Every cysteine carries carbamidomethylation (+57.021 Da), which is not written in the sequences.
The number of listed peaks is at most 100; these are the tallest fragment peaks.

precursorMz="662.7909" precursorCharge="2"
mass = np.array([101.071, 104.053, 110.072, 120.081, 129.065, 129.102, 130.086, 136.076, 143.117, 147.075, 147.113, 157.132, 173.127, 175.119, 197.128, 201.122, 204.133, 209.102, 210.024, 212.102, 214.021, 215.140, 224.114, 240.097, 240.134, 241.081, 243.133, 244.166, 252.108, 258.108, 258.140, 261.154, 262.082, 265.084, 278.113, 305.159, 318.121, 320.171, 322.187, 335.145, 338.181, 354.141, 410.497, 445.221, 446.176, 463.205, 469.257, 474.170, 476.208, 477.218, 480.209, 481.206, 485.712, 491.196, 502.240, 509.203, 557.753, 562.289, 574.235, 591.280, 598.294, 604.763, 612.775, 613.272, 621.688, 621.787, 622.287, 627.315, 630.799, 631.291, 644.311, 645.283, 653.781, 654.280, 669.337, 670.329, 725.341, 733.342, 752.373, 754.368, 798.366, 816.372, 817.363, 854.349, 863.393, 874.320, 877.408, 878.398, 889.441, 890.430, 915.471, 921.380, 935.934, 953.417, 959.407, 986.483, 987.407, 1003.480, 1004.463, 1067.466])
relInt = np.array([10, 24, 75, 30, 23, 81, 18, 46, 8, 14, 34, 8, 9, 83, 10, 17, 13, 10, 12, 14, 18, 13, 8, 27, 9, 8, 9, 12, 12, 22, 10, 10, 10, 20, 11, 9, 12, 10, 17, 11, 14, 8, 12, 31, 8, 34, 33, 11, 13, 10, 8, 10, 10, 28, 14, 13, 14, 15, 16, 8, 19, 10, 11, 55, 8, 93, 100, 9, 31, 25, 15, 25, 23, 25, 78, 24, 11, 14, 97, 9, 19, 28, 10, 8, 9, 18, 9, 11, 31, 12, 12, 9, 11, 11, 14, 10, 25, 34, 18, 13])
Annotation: y_1 (175.119), y_2 (322.187), y_3 (469.257), y_4 (598.294), y_5 (669.337), y_6 (816.372), y_7 (953.417), y_7²⁺ (477.218), y_8 (1067.466), b_2 (258.108), b_4 (509.203), y_2-NH3 (305.159), y_6-CH4SO (752.373), y_6-H2O (798.366), y_7-CH4SO²⁺ (445.221), b_2-H2O (240.097), b_2-NH3 (241.081), b_3-H2O (354.141), b_4-H2O (491.196), p-H2O²⁺ (653.781), p-NH3²⁺ (654.280), Imm-Q (101.071), Imm-M (104.053), Imm-H (110.072), Imm-F (120.081)
Peptide matches:
1) EQNHM[Oxidation]AEFFR (0.99)
Molecular formula: C57H81N17O18S; Calculated monoisotopic mass: 1323.5666 Da; Precursor mass error: +0.5 ppm; Intensity explained: 35%; Backbone bonds with an ion: 8 of 9; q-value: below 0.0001; Measured neutral mass: 1323.567 Da; Order not fixed by the main ion series: E1-Q2

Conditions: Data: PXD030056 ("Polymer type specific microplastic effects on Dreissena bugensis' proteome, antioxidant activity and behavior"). The sample was obtained from Dreissena rostriformis bugensis. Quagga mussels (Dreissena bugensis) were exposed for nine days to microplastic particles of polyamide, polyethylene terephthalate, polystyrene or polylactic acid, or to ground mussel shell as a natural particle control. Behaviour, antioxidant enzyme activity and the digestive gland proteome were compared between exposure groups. Recorded for this sample: material: digestive gland. Digestion was done with trypsin. Note that the instrument was Q Exactive HF-X.